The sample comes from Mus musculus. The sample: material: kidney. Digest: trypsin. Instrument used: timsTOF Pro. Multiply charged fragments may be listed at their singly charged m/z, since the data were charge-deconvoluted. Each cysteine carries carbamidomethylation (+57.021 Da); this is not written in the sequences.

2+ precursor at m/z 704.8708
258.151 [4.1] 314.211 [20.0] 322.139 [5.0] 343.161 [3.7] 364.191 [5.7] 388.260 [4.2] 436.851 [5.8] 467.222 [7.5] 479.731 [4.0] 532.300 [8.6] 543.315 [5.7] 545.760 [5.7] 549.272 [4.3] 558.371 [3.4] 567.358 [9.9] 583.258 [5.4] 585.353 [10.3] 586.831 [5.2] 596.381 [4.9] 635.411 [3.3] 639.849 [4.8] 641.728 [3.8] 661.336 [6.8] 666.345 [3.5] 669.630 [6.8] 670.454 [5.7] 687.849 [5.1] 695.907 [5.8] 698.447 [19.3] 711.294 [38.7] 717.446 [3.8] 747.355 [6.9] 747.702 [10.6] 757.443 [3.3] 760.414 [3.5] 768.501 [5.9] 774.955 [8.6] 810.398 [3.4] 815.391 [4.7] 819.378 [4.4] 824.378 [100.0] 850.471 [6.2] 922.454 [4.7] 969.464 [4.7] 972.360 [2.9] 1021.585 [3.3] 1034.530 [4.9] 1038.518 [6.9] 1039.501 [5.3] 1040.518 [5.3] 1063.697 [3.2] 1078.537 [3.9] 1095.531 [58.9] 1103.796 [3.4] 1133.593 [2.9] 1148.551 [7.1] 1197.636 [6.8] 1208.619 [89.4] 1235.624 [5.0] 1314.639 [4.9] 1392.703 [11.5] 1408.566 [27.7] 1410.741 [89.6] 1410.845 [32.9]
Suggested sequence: SLLGK(hib)IEDYER - highly likely
PTMs: hydroxyisobutyrylation on K5
Molecular formula: C62H101N15O22
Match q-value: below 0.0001
From protein: Caspase-8 (Casp8, O89110)
Position in protein: 170-180
Protein's organism: Mus musculus
Precursor neutral mass: 1407.727 Da
Residues the ladder does not order: S1-L2, E7-D8, Y9-R11
Fragment annotation: 314.211 = b3; 467.222 = y3; 567.358 = b5-18; 585.353 = b5; 670.454 = a6; 698.447 = b6; 711.294 = y5; 824.378 = y6; 1038.518 = y7; 1095.531 = y8; 1208.619 = y9